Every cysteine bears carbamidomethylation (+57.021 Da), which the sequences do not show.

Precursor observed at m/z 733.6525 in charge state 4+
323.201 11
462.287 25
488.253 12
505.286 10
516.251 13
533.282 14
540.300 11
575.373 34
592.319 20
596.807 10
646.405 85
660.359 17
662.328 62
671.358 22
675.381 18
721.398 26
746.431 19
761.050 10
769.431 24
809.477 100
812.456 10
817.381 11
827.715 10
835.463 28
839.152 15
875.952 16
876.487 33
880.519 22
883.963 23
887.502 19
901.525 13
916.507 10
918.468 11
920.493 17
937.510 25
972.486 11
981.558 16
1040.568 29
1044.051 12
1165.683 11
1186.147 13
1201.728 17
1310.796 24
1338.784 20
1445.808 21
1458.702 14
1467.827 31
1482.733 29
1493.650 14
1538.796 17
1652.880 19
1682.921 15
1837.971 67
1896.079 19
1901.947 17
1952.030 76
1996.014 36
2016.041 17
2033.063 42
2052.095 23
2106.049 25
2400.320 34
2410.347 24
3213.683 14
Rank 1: ANSFLGEKASAGLLGAHAAAITAYALTLTK (90%)
Modifications: none
Formula: C132H215N35O40
Error: -1.9 ppm
Cleavages seen: 10 of 29
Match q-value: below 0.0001
Protein: Complement C4-A (C4A, P0C0L4)
Residues: 1175-1204
Explained peaks:
462.287 → y4
516.251 → b5-NH3
533.282 → b5
575.373 → y5
646.405 → y6
671.358 → b14-H2O^2+
809.477 → y7
880.519 → y8
883.963 → b19^2+
918.468 → b9
981.558 → y9
1165.683 → y11
1837.971 → b20
2052.095 → b22

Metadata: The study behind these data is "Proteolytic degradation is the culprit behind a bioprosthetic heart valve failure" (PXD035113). Sample: Homo sapiens. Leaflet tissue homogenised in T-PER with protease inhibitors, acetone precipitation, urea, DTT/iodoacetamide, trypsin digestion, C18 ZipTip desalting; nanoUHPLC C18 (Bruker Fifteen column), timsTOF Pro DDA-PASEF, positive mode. Peptides were produced with trypsin as the protease.